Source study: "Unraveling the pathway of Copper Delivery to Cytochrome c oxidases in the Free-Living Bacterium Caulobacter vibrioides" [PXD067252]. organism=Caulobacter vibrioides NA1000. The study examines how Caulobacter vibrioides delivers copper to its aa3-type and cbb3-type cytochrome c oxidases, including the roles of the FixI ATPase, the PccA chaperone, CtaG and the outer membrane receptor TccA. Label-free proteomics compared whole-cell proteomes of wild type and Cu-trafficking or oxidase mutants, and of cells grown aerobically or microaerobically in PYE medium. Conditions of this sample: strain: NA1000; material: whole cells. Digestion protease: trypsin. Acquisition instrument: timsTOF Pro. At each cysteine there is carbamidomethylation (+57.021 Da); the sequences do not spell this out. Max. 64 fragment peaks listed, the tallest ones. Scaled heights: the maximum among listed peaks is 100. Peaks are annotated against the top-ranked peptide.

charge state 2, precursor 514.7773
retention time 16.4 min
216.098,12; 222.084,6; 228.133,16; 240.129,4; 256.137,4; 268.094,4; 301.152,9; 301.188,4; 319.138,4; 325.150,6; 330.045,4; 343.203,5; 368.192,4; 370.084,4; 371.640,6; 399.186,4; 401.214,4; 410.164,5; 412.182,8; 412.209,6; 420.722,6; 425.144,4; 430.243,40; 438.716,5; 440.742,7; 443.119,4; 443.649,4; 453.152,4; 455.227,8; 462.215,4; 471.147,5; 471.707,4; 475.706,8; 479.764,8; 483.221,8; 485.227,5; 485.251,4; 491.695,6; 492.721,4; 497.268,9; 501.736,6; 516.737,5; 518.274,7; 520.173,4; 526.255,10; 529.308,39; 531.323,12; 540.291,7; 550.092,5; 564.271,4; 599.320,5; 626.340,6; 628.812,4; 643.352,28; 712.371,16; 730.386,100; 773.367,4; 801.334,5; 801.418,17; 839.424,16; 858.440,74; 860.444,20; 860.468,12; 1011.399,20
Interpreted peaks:
y3: 343.203
y4: 430.243
y5: 529.308
y6: 643.352
y7: 730.386
y8: 801.418
y8²⁺: 401.214
y9: 858.440
b3: 228.133
b7: 599.320
y7-H2O: 712.371
y9-H2O²⁺: 420.722
b5-H2O: 368.192
b6-NH3: 483.221
GAS internal: 216.098
SNV internal: 301.152
ID: AVGASNVSPAR [99%]
Formula: C42H73N15O15; Mass error: -1.0 ppm; Share of listed intensity explained: 55%; Species: Caulobacter vibrioides